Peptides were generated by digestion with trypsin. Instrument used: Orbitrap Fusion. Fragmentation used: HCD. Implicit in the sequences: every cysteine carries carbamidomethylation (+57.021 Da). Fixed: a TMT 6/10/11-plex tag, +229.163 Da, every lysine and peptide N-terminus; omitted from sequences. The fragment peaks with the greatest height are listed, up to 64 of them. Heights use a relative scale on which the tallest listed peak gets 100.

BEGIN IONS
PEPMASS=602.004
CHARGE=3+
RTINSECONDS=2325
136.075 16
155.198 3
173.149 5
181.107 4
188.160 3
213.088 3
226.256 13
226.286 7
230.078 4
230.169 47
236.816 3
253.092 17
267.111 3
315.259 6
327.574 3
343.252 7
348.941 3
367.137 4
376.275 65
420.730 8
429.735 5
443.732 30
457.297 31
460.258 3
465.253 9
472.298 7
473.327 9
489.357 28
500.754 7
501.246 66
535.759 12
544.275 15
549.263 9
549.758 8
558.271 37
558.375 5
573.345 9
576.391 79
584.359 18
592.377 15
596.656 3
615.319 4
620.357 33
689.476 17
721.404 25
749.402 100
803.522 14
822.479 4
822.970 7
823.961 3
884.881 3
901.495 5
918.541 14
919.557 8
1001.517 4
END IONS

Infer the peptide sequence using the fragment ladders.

The precursor is at m/z 602.004, its charge is 3+, and its neutral mass is 1802.990 Da.

In the y series, reading runs from the C-terminus and begins at water plus a proton (19.018):
y1 376.275: +357.257 = K(+229.16)
y2 489.357: +113.082 = L/I
y3 576.391: +87.034 = S
y4 689.476: +113.085 = L/I
y5 803.522: +114.046 = N
y6 918.541: +115.019 = D
From the last y ion up to MH+: 885.46 = a gap of unknown composition

Reading the b ions from the N-terminus, with a proton (1.007) as the start:
b1 343.252: +342.245 = L/I with the terminal +229.16
b2 457.297: +114.045 = N
b3 620.357: +163.060 = Y
b4 749.402: +129.045 = E

Joining the ladders at b 749.402 and y 918.541: 137.06 = H

Match: LNYEHDNISLK, calculated mass 1802.993 Da. The masses do not tell L from I, so that choice is not read from the ladders.

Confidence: 99%
Fragment assignments: 749.402 = b4 | 576.391 = y3 | 501.246 = b6++ | 376.275 = y1 | 230.169 = intact tag | 558.271 = b7++ | 620.357 = b3 | 457.297 = b2 | 443.732 = b5++ | 489.357 = y2 | 721.404 = a4 | 253.092 = internal HD | 689.476 = y4 | 136.075 = immonium Y | 592.377 = a3 | 918.541 = y6 | 803.522 = y5 | 549.263 = b7-H2O++ | 549.758 = b7-NH3++ | 343.252 = b1 | 315.259 = a1 | 558.375 = y3-H2O | 230.078 = internal DN | 367.137 = internal HDN | 267.111 = internal EH